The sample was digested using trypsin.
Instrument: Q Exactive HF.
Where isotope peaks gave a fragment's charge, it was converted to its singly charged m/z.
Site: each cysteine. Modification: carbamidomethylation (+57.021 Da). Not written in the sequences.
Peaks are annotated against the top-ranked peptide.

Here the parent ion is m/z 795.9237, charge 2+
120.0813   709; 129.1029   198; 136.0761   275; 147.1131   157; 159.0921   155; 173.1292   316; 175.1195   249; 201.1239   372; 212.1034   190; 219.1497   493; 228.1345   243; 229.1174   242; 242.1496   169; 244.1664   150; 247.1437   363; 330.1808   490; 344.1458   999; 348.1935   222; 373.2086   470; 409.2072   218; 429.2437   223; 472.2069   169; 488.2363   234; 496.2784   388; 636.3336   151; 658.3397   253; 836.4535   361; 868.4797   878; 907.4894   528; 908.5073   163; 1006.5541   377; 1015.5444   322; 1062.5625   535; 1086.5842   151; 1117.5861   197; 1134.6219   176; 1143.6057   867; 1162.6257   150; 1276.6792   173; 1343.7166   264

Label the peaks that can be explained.
147.1131 -> y1 +K, 409.2072 -> y3 +FD, 636.3336 -> y5 +NL, 836.4535 -> y7 +SL, 907.4894 -> y8 +A, 1006.5541 -> y9 +V, 1134.6219 -> y10 +Q, 229.1174 -> b2 +ID, 344.1458 -> b3 +D, 129.1029 -> y1-H2O, 1117.5861 -> y10-NH3, 201.1239 -> a2, 472.2069 -> DDLQ internal, 120.0813 -> imm F

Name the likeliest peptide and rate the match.
IDDLQVASLNLFDK [confident]

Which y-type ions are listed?
y1, y3, y5, y7, y8, y9 and y10.

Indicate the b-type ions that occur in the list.
b2 and b3.

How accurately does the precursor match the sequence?
Theoretical m/z 795.9223; mass error +1.7 ppm.

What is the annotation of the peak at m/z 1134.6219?
m/z 1134.6219 corresponds to y10, i.e. the last 10 residues (QVASLNLFDK), charge 1+.